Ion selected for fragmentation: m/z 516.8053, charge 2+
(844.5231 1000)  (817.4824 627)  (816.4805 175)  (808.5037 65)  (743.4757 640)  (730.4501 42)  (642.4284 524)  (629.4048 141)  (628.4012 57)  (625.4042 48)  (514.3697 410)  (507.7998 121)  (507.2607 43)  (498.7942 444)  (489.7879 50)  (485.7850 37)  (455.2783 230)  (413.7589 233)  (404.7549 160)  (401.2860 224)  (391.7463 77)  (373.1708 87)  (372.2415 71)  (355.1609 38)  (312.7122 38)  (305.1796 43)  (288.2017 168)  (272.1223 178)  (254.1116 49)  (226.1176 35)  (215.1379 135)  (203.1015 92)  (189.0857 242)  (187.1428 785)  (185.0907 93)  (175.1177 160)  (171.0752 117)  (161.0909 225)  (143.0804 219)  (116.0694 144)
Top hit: STTTQLLLR (high, 99%)
PTMs: none | Calculated monoisotopic mass: 1031.5975 Da | Mass error: -1.4 ppm | Explained intensity: 56% | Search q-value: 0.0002 | Observed mass: 1031.596 Da | Order not fixed by the main ion series: S1-T2
Ion assignments: 175.1177 [y1 +R] | 288.2017 [y2 +L] | 401.2860 [y3 +L] | 514.3697 [y4 +L] | 642.4284 [y5 +Q] | 743.4757 [y6 +T] | 372.2415 [y6++] | 844.5231 [y7 +T] | 189.0857 [b2 +ST] | 625.4042 [y5-NH3] | 413.7589 [y7-H2O++] | 171.0752 [b2-H2O] | 272.1223 [b3-H2O] | 373.1708 [b4-H2O] | 161.0909 [a2] | 507.7998 [precursor-H2O++] | 185.0907 [internal TT-H2O] | 203.1015 [internal TT]

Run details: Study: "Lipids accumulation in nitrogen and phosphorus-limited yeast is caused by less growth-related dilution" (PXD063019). Species in the dataset: Yarrowia lipolytica and Rhodotorula toruloides. Recorded for this sample: strain: IFO0880; material: cells; method: label-free data-dependent acquisition, Orbitrap Fusion Lumos. The protease here was trypsin. Note that fragmentation was by HCD.